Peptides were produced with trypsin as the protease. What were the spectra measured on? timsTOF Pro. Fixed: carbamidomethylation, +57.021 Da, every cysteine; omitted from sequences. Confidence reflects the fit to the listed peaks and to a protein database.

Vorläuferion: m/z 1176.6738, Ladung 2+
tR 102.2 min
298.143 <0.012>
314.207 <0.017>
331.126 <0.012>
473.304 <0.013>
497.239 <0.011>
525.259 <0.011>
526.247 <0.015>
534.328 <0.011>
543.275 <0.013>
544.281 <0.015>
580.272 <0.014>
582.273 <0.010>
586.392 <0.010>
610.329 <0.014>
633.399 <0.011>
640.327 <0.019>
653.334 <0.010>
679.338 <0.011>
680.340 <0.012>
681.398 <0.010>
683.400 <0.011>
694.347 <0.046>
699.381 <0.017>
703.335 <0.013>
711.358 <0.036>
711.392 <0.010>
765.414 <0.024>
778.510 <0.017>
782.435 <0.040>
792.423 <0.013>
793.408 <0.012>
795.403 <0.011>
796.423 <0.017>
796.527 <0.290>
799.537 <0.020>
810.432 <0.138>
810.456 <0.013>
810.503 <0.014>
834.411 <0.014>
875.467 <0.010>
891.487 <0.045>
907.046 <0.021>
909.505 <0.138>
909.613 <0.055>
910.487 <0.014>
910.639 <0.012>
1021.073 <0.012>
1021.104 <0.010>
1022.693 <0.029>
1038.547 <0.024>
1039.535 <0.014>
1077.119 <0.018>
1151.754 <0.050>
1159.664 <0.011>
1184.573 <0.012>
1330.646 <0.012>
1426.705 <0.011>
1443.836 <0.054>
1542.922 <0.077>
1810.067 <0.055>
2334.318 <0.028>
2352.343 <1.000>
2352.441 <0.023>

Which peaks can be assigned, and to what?
473.30 y4, 586.39 y5, 796.53 y7, 909.61 y8, 1022.69 y9, 1443.84 y12, 1542.92 y13, 1810.07 y16, 314.21 b3, 543.28 b5, 640.33 b6, 711.36 b7, 810.43 b8, 909.51 b9, 1038.55 b10, 1330.65 b12, 525.26 b5-18, 526.25 b5-17, 694.35 b7-17, 792.42 b8-18, 793.41 b8-17, 891.49 b9-18, 1184.57 b11-17, 1426.71 b13-17, 782.44 a8, 2352.34 parent

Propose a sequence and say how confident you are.
SLIDNPAVVEYELLPIINLVK
Confidence: 0.99